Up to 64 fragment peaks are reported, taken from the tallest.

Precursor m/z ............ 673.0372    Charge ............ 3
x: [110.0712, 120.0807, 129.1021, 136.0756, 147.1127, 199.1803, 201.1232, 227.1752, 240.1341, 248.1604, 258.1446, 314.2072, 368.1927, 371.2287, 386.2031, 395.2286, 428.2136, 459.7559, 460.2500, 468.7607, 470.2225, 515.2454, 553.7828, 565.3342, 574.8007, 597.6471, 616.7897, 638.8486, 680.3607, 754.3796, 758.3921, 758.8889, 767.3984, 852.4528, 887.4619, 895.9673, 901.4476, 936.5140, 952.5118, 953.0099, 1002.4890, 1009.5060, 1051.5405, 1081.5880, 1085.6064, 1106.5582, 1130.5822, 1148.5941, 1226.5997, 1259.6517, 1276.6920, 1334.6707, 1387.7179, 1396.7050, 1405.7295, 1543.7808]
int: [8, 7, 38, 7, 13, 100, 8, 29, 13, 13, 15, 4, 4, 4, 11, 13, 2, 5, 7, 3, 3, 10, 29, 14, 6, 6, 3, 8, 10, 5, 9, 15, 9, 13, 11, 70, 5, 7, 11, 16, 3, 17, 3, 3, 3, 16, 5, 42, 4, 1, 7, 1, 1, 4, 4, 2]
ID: LLSGLQEKPDQKDGIFTK [0.99]
Theoretical neutral mass: 2016.0892 Da
Mass error: +0.3 ppm
Share of listed intensity explained: 83%
Bond coverage: 15 of 17
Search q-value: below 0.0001
From protein: Symplekin (SYMPK, Q92797)
Position in protein: 649-666
Taxon: Homo sapiens
Observed mass: 2016.090 Da
Interpreted peaks:
ion	m/z
immonium F	120.0807
y1-H2O	129.1021
y1	147.1127
a2	199.1803
internal-LS	201.1232
b2	227.1752
internal-EK-H2O	240.1341
y2	248.1604
internal-EK	258.1446
b3	314.2072
internal-QEK-H2O	368.1927
b4	371.2287
internal-QEK	386.2031
y3	395.2286
internal-GLQE	428.2136
y8-H2O++	459.7559
y8-NH3++	460.2500
y8++	468.7607
internal-EKPD	470.2225
y5	565.3342
y10++	574.8007
y16+++	597.6471
y11++	638.8486
y6	680.3607
y13-H2O++	758.3921
y13-NH3++	758.8889
y13++	767.3984
y15++	852.4528
y16-NH3++	887.4619
y16++	895.9673
y8	936.5140
y17++	952.5118
y17++ iso1	953.0099
y9	1051.5405
b10	1081.5880
y10-H2O	1130.5822
y10	1148.5941
y11-NH3	1259.6517
y11	1276.6920
y12-H2O	1387.7179
y12	1405.7295

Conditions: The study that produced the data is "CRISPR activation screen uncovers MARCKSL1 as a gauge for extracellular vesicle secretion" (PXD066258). Sample source (organism): Homo sapiens. The proteins were cleaved with trypsin. Fragmentation used: HCD.